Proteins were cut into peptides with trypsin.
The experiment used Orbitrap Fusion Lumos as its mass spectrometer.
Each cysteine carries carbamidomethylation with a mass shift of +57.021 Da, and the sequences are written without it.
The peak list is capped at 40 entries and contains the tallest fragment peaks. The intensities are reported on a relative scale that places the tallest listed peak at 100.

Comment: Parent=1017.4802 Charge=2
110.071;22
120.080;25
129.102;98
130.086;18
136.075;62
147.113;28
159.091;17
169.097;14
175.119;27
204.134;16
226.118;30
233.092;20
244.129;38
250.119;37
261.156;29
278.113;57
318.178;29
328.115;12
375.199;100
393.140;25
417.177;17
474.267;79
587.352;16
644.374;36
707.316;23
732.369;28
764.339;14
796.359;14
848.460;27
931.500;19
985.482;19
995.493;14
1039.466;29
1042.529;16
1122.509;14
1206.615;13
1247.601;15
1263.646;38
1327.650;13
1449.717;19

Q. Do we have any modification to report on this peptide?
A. Yes, it carries oxidation on M9.

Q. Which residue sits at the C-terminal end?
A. K (lysine).

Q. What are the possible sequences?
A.
  NYDKWGFQM[Oxidation]GFGIVGGGGK (99%)

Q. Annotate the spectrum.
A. 375.199 -> y5 | 129.102 -> y1-H2O | 474.267 -> y6 | 136.075 -> immonium Y | 278.113 -> b2 | 244.129 -> y3-NH3 | 1263.646 -> y14-CH4SO | 250.119 -> a2 | 644.374 -> y8 | 318.178 -> y4 | 261.156 -> y3 | 1039.466 -> b8 | 147.113 -> y1 | 848.460 -> y10 | 120.080 -> immonium F | 393.140 -> b3 | 707.316 -> b5 | 985.482 -> precursor-CH4SO++ | 931.500 -> y11-CH4SO | 130.086 -> y1-NH3 | 159.091 -> immonium W | 587.352 -> y7 | 204.134 -> y2 | 764.339 -> b6 | 995.493 -> y11 | 1327.650 -> y14

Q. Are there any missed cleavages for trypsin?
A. Missed sites: 1, after K4.

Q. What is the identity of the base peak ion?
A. The signal at m/z 375.199 corresponds to y5, namely the last 5 residues (GGGGK), charge 1+.